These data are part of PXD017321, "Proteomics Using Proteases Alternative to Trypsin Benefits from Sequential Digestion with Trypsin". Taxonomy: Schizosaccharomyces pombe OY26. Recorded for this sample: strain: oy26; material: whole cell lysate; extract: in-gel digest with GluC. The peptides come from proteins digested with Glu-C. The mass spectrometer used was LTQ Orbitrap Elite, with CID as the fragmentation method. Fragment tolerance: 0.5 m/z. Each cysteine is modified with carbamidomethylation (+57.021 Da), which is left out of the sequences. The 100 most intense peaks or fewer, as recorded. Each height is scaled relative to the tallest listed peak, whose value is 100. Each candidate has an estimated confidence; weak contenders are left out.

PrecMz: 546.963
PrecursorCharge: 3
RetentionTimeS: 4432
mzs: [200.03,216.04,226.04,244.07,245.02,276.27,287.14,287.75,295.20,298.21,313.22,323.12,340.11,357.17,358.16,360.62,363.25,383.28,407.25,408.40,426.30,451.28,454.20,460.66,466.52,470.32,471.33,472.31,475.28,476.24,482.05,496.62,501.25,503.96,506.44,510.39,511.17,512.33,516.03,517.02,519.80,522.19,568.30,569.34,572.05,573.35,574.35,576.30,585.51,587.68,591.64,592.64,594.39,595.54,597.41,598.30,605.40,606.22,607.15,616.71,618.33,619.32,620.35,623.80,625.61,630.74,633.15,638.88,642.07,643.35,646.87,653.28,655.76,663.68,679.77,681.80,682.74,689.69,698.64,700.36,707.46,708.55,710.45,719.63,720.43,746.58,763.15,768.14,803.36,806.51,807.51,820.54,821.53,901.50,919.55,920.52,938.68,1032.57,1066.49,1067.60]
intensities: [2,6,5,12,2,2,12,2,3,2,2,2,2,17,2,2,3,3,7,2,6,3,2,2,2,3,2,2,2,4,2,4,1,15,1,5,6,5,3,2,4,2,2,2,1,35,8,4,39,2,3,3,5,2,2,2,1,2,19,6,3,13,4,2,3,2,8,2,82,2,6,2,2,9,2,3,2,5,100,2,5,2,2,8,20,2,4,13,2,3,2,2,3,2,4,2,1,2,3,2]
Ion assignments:
y2 +KE: 276.27
y3 +S: 363.25
y4 +I: 476.24
y5 +P: 573.35
y5++: 287.14
y6 +F: 720.43
y7 +T: 821.53
y8++ +K: 475.28
y9++ +G: 503.96
y10++ +Y: 585.51
y11++ +L: 642.07
y12++ +I: 698.64
b2 +NE: 244.07
b3 +I: 357.17
b4 +L: 470.32
b8: 919.55
b9 +F: 1066.49
b2-H2O: 226.04
b3-NH3: 340.11
b8-H2O: 901.50
b3 isotope: 358.16
y5 isotope: 574.35
b8 isotope: 920.52
b9 isotope: 1067.60
Best hit: NEILYGKTFPISKE
Posterior probability: 0.99
Formula: C76H119N17O23
Share of listed intensity explained: 59%
Bond coverage: 11 of 13
Taxon: Schizosaccharomyces pombe
Residues the ladder does not order: N1-E2, K13-E14